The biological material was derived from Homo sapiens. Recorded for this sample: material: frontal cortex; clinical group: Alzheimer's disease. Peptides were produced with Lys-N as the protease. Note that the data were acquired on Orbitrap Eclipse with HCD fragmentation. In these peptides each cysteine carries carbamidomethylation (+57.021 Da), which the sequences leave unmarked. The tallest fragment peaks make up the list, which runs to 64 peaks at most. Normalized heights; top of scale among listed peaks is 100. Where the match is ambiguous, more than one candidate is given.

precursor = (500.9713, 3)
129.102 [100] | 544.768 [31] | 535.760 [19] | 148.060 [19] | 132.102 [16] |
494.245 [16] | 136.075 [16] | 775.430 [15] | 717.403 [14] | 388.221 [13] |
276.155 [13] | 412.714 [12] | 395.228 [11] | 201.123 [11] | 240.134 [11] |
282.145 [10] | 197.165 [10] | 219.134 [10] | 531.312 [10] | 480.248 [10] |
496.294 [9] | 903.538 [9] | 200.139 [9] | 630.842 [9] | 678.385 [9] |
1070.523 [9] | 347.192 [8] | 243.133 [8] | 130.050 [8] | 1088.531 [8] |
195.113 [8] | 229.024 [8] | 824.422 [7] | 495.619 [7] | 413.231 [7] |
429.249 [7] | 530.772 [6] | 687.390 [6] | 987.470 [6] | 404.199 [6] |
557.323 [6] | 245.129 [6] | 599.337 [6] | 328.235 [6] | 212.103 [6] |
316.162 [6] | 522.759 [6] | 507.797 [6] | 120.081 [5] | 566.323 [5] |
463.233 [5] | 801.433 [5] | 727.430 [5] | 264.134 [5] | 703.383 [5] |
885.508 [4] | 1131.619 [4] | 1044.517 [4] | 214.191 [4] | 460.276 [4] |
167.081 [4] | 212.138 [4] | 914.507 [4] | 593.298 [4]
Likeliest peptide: KKLRSNWKIQSL (almost certain)
Calculated monoisotopic mass: 1499.8936 Da | Error: -1.0 ppm | Cleavages seen: 6 of 11 | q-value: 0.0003 | Protein match: Intraflagellar transport protein 52 homolog (IFT52, Q9Y366) | Position in protein: 30-41 | Precursor neutral mass: 1499.892 Da
Peak labels: 132.102 [y1]; 219.134 [y2]; 347.192 [y3]; 460.276 [y4]; 1131.619 [y9]; 129.102 [b2++]; 201.123 [y2-H2O]
Probable co-eluting peptide: KIEVEKPFAIAKE [z=3] - 148.060 [y1]; 276.155 [y2]; 531.312 [y5]; 599.337 [b5]; 678.385 [y6]; 727.430 [b6]; 775.430 [y7]